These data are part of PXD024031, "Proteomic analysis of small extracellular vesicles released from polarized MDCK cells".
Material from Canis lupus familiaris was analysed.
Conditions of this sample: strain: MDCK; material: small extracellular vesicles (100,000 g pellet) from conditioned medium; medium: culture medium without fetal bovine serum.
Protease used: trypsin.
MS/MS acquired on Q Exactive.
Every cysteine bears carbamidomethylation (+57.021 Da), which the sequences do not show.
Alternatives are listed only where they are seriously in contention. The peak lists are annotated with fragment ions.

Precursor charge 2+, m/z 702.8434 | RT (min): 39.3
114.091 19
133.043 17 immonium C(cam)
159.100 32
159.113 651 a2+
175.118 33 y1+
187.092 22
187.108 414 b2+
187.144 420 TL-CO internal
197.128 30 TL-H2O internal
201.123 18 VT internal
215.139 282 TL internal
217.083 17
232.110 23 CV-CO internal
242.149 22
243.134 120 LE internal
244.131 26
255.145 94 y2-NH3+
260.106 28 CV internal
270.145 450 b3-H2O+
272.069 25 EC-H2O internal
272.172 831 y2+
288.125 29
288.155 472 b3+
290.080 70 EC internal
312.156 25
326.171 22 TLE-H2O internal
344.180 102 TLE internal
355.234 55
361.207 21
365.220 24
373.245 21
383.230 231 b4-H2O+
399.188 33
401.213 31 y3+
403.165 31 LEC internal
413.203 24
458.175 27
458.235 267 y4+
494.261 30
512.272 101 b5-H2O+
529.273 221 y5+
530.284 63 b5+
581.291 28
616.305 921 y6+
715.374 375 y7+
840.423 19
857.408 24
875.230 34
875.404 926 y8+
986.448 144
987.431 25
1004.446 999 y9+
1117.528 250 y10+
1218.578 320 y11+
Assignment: SVTLECVSAGEPR
Conf.: almost certain, 99%
Close rivals: none
Mods: only the fixed ones; Chemical formula: C57H97N17O22S; Error: +0.5 ppm; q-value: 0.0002; Neutral mass: 1403.672 Da